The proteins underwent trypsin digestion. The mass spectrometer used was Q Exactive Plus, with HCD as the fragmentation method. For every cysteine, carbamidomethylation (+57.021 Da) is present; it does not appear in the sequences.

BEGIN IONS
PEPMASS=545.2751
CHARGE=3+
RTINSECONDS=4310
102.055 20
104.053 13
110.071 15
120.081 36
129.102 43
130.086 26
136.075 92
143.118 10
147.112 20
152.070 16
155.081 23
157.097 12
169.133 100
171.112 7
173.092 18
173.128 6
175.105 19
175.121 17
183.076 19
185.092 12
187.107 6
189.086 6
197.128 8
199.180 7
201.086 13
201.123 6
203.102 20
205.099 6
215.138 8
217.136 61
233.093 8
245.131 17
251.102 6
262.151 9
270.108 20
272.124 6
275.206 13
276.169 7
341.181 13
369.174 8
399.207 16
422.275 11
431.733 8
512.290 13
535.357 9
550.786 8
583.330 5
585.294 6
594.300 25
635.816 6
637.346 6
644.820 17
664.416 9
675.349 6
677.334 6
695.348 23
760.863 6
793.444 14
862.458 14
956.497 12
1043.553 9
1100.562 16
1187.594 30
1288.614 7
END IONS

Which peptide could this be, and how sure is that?
LMTTSGSYEELFKK
Probability correct: 99%

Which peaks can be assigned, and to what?
imm(E) 102.055
imm(M) 104.053
imm(F) 120.081
y1-18 129.102
y1-17 130.086
imm(Y) 136.075
y1 147.112
int. TT-18 185.092
int. TS 189.086
int. TT 203.102
int. MT-28 205.099
a2 217.136
int. MT 233.093
b2 245.131
int. SY 251.102
y2 275.206
int. FK 276.169
y3 422.275
y4 535.357
y9^2 550.786
y10-18^2 585.294
y10^2 594.300
y11-18^2 635.816
y11^2 644.820
y12^2 695.348
y13^2 760.863
y6 793.444
y7 956.497
y8 1043.553
y9 1100.562
y10 1187.594

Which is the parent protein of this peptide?
BRO1 domain-containing protein (Mp_3g15580, A0AAF6B155), residues 597 to 610 (shared; other genes: 1).

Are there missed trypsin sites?
1 altogether: after K13.

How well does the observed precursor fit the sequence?
We calculate m/z 545.2762, so the error is -2.1 ppm.

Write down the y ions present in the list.
y1, y2, y3, y4, y6, y7, y8, y9, y10, y11, y12 and y13.